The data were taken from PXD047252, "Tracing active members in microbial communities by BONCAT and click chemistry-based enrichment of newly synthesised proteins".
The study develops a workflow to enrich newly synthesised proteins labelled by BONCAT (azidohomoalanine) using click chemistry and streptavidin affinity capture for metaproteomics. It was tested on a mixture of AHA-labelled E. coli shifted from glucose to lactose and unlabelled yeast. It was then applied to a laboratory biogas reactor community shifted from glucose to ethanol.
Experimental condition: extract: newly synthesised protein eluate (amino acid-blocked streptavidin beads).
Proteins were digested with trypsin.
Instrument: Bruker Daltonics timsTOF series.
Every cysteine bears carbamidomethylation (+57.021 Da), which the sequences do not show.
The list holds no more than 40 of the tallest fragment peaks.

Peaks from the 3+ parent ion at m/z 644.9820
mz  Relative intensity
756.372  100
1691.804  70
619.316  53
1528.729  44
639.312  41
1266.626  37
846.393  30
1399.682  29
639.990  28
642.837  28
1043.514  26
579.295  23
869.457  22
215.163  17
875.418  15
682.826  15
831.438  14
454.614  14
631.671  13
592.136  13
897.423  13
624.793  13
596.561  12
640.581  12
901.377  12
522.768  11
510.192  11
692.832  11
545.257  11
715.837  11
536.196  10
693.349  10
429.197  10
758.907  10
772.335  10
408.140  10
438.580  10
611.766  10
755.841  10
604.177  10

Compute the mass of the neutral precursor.
The expression (m/z − 1.00728) × 3 evaluates to 1931.924 Da.

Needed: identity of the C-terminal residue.
Residue: arginine (R).

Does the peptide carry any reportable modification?
No.

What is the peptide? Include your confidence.
#1 QIYEDQLSSLHNDSKR	almost certain

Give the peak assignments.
{"y5": 619.316, "y6 +H": 756.372, "y7 +L": 869.457, "y9 +SS": 1043.514, "y11(2+) +QL": 642.837, "y12 +D": 1399.682, "y13 +E": 1528.729, "y14 +Y": 1691.804, "y14(2+)": 846.393, "p-NH3(3+)": 639.312, "int YED": 408.140, "int YEDQ": 536.196}

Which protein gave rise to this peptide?
Sulfate adenylyltransferase subunit 1 (cysN, Q8X7X7, Escherichia coli), residues 53 to 68.

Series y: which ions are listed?
y5, y6, y7, y9, y11, y12, y13 and y14.

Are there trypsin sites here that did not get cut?
No cut occurred after K15, so the count is 1.

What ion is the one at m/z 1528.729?
At m/z 1528.729: y13, corresponding to the last 13 residues (EDQLSSLHNDSKR), charge 1+.